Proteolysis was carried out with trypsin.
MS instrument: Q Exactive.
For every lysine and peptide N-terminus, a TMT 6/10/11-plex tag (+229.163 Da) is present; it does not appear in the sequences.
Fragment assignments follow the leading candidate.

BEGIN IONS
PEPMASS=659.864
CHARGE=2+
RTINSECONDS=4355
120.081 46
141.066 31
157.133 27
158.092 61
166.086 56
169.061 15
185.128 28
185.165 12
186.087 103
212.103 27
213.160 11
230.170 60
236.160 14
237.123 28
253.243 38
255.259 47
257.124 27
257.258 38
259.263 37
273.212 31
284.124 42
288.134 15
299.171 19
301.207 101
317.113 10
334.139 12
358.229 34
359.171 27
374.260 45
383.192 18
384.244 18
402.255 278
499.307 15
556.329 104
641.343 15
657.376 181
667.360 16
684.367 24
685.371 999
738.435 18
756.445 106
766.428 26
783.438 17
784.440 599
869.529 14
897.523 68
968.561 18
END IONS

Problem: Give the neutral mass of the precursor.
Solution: 1317.713 Da, calculated as (m/z − 1.00728) × 2.

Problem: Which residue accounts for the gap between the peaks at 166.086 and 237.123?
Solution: Subtraction gives 71.037, which matches the residue mass of alanine (A) (71.037).

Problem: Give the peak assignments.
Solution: 120.081 imm(F); 157.133 internal LA-CO; 158.092 internal AN-CO; 166.086 y1+; 185.128 internal LA; 185.165 internal VL-CO; 186.087 internal AN; 213.160 internal VL; 230.170 tag ion; 237.123 y2+; 257.124 internal ANA; 273.212 a1+; 284.124 internal PGE; 299.171 internal LAN; 301.207 b1+; 334.139 y3-NH3+; 374.260 a2+; 383.192 internal PGEV; 384.244 b2-H2O+; 402.255 b2+; 499.307 b3+; 556.329 b4+; 657.376 a5+; 667.360 b5-H2O+; 685.371 b5+; 756.445 a6+; 766.428 b6-H2O+; 784.440 b6+; 869.529 a7+; 897.523 b7+; 968.561 b8+

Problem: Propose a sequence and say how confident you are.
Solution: ATPGEVLANAF
ID confidence: 99%